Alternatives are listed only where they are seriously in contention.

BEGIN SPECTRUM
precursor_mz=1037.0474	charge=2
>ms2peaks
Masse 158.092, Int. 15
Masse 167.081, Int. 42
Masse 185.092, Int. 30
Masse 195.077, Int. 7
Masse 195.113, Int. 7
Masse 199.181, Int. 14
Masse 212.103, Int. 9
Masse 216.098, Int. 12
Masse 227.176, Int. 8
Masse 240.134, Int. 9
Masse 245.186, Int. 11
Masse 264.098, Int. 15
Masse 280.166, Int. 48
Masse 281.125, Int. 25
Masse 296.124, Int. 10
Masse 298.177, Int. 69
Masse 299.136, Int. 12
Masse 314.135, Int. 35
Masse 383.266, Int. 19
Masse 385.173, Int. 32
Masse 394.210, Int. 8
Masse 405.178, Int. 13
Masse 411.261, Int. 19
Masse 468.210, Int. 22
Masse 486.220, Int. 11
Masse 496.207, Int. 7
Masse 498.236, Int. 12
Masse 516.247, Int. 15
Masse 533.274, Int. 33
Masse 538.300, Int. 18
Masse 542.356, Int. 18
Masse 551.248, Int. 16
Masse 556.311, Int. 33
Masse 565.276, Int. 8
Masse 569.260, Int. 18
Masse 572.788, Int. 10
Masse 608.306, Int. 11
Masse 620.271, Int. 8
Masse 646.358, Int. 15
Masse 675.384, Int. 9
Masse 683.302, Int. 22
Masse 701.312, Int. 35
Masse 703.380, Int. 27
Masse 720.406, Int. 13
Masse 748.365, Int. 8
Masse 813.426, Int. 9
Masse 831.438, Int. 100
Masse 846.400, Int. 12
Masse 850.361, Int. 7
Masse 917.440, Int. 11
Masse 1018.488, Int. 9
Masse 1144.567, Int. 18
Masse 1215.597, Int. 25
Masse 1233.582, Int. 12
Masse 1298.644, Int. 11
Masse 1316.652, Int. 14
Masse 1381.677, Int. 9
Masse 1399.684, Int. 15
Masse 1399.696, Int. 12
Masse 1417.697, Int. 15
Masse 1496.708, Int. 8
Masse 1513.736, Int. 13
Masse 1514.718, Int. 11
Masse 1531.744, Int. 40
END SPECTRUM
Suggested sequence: NAIKEFQPTDATTNPSLIL
ID confidence: near certain, 99%
Mods: none | Theoretical neutral mass: 2072.0790 Da | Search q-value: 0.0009 | Protein: Transaldolase (tald-1, Q966C7) | Residues: 21-39 | Neutral mass: 2072.080 Da | Order not fixed by the main ion series: N1-E5, P8-D10, P15-L17
What each peak is:
831.438 → b7
298.177 → int(PSL)
280.166 → int(PSL-H2O)
1531.744 → b14
314.135 → int(PTD)
533.274 → int(KEFQ)
556.311 → b5
385.173 → int(PTDA)
703.380 → b6
1215.597 → b11
281.125 → int(NPS-H2O)
411.261 → int(PSLI)
538.300 → b5-H2O
542.356 → y5
1144.567 → b10
1399.684 → b13-H2O
1417.697 → b13
158.092 → a2
1316.652 → b12
405.178 → int(EFQ)
1513.736 → b14-H2O
299.136 → int(NPS)
245.186 → y2
608.306 → b11^2+
486.220 → int(PTDAT)
1514.718 → b14-NH3
1298.644 → b12-H2O
296.124 → int(PTD-H2O)
572.788 → b10^2+
813.426 → b7-H2O
675.384 → a6
227.176 → y2-H2O

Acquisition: The origin of the sample is Caenorhabditis elegans. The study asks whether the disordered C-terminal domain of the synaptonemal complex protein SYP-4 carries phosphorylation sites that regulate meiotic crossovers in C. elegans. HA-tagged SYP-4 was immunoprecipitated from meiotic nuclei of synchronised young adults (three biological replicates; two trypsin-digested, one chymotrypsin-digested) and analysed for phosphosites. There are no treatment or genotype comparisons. The sample: strain: syp-4::ha(ie29); gfp::cosa-1(meIs8); genotype: HA-tagged SYP-4, GFP-tagged COSA-1; material: meiotic nuclei from germline; time: young adult (48 hours after L1); medium: peptone-enriched nematode growth medium with E. coli OP50; treatment: bait: anti-HA antibody (SYP-4::HA); extract: anti-HA immunoprecipitation, in-gel digestion. The sample was digested using chymotrypsin.